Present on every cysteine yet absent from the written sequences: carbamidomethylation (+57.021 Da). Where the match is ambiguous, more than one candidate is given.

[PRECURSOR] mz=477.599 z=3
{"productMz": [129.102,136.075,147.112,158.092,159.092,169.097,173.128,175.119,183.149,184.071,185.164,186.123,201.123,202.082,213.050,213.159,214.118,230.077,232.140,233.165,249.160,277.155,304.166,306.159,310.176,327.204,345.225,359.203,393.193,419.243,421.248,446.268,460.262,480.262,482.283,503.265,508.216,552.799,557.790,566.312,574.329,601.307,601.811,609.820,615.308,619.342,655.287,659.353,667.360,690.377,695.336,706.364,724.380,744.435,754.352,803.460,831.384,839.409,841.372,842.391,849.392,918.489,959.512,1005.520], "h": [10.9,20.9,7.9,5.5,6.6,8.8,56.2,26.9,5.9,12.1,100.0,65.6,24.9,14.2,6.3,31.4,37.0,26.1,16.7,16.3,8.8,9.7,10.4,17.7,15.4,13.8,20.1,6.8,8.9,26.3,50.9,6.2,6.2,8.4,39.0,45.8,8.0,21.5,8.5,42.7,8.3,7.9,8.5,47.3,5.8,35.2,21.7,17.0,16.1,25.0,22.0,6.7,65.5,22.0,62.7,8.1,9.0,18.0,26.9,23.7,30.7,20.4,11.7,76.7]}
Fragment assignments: y1-NH3 = 158.092 | y1 = 175.119 | a2 = 185.164 | int. VN-CO = 186.123 | b2 = 213.159 | int. VN = 214.118 | y2 = 232.140 | y5++ = 310.176 | b3 = 327.204 | y3 = 345.225 | y4 = 482.283 | y9++ = 503.265 | y10++ = 552.799 | y11-NH3++ = 601.307 | y11-NH3++ isotope = 601.811 | y11++ = 609.820 | y5 = 619.342 | y12++ = 659.353 | y6 = 690.377 | b7-NH3 = 724.380 | y7 = 803.460 | y8 = 918.489 | y9 = 1005.520
Matches: {"IVNVSS[Formyl]LAHHLGR": "probable, 85%"}
PTMs: formylation on S6
Chemical formula: C62H103N21O18
Theoretical neutral mass: 1429.7790 Da
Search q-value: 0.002
Source protein: Retinol dehydrogenase 11 (RDH11, Q8TC12)
Observed mass: 1429.775 Da
Order taken from the database: none

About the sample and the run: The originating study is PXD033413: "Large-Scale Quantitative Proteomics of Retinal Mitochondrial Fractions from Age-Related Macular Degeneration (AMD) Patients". The sample is from Homo sapiens. The proteins had been digested by trypsin. Spectra were acquired on Orbitrap Fusion Lumos.